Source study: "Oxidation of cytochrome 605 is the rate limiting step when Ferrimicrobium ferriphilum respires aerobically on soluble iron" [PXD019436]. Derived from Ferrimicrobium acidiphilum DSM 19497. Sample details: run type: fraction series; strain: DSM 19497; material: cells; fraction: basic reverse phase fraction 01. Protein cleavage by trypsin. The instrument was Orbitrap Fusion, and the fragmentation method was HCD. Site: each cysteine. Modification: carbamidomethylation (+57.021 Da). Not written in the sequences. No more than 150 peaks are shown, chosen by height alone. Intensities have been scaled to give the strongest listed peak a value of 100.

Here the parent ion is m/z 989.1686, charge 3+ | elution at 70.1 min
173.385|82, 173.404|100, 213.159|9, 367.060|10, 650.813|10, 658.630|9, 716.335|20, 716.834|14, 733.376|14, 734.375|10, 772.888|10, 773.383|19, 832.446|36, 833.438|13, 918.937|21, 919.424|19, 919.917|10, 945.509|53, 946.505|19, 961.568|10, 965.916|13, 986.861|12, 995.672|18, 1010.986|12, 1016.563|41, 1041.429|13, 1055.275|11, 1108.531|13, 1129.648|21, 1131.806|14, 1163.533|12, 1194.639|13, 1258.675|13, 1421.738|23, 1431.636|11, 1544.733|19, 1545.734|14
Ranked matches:
1. RFEAGGVLDPEEMIYELAIVDLTDAAK: probable
PTMs: none | Chemical formula: C132H209N31O44S | Calculated monoisotopic mass: 2964.4790 Da | Mass error: +1.7 ppm | Bonds covered: 9 of 26 | Measured neutral mass: 2964.484 Da
Assignments:
* 733.38 = y7+
* 832.45 = y8+
* 945.51 = y9+
* 1016.56 = y10+
* 1129.65 = y11+
* 1258.68 = y12+
* 1421.74 = y13+
* 833.44 = y15++
* 650.81 = b12++
* 1431.64 = b13+
* 716.34 = b13++
* 1544.73 = b14+
* 772.89 = b14++
* 918.94 = b16++
* 1010.99 = b18++
* 1108.53 = b20-NH3++
* 213.16 = VL internal
* 716.83 = b13++ isotope
* 734.38 = y7+ isotope
* 773.38 = b14++ isotope
* 946.51 = y9+ isotope
* 1545.73 = b14+ isotope